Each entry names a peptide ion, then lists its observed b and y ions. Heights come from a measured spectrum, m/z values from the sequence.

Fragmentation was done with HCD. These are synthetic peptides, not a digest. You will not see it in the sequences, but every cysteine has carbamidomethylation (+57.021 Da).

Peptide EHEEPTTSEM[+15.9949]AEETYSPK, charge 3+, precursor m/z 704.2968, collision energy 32
<peaks>
147.113[140] "y1+"
244.166[1000] "y2+"
267.109[410] "b2+"
331.198[610] "y3+"
362.151[80] "b6++"
396.151[350] "b3+"
456.191[70] "b8++"
494.261[170] "y4+"
525.194[700] "b4+"
536.237[80] "y9++"
594.230[110] "b10++"
595.309[370] "y5+"
723.294[180] "b6+"
724.351[600] "y6+"
824.342[220] "b7+"
853.394[800] "y7+"
911.374[240] "b8+"
924.431[960] "y8+"
1040.417[350] "b9+"
1071.466[370] "y9+"
1187.452[60] "b10+"
1200.509[130] "y10+"
1287.541[60] "y11+"
</peaks>

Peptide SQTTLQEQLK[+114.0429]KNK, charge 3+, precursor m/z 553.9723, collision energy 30
<peaks>
147.113[30] "y1+"
216.098[270] "b2+"
261.156[40] "y2+"
317.146[30] "b3+"
389.251[20] "y3+"
436.769[10] "y6++"
501.291[30] "y7++"
531.277[20] "b5+"
565.320[100] "y8++"
621.862[170] "y9++"
631.389[40] "y4+"
672.386[300] "y10++"
722.910[1000] "y11++"
744.473[30] "y5+"
872.531[40] "y6+"
1001.574[50] "y7+"
1129.632[20] "y8+"
</peaks>

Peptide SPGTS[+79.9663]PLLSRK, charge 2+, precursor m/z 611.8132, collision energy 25
<peaks>
147.113[40] "y1+"
185.092[30] "b2+"
242.114[30] "b3+"
303.214[20] "y2+"
343.161[50] "b4+"
357.237[20] "y6++"
390.246[90] "y3+"
440.736[30] "y7++"
491.260[50] "y8++"
503.330[50] "y4+"
510.160[70] "b5+"
519.771[1000] "y9++"
538.760[50] "b10++"
568.297[160] "y10++"
713.467[320] "y6+"
833.380[20] "b8+"
880.465[40] "y7+"
981.513[20] "y8+"
1038.534[40] "y9+"
1076.514[20] "b10+"
</peaks>

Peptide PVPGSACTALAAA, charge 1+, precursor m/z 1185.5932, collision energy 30
<peaks>
197.128[220] "b2+"
294.181[230] "b3+"
509.272[120] "b6+"
669.302[180] "b7+"
770.350[130] "b8+"
841.387[500] "b9+"
954.471[390] "b10+"
989.472[1000] "y11+"
1025.508[370] "b11+"
1096.546[140] "b12+"
</peaks>

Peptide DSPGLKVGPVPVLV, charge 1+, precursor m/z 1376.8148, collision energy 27
<peaks>
357.140[80] "b4+"
427.292[340] "y4+"
470.225[220] "b5+"
598.320[90] "b6+"
623.413[110] "y6+"
680.434[210] "y7+"
697.388[1000] "b7+"
754.409[400] "b8+"
779.503[240] "y8+"
907.598[300] "y9+"
950.531[900] "b10+"
1146.652[300] "b12+"
1174.756[530] "y12+"
1259.736[320] "b13+"
1261.788[770] "y13+"
</peaks>

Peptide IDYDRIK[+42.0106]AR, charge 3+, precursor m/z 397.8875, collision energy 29
<peaks>
175.119[40] "y1+"
229.118[20] "b2+"
246.156[20] "y2+"
343.227[140] "y5++"
400.741[40] "y6++"
416.262[30] "y3+"
473.753[20] "b7++"
482.272[570] "y7++"
529.346[40] "y4+"
539.786[1000] "y8++"
</peaks>

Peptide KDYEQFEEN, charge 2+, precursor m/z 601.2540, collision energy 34
<peaks>
133.061[1000] "y1+"
244.129[120] "b2+"
262.103[110] "y2+"
332.650[20] "b5++"
391.146[20] "y3+"
407.193[100] "b3+"
536.235[120] "b4+"
538.214[30] "y4+"
664.294[210] "b5+"
666.273[20] "y5+"
811.362[190] "b6+"
940.405[180] "b7+"
1069.447[70] "b8+"
</peaks>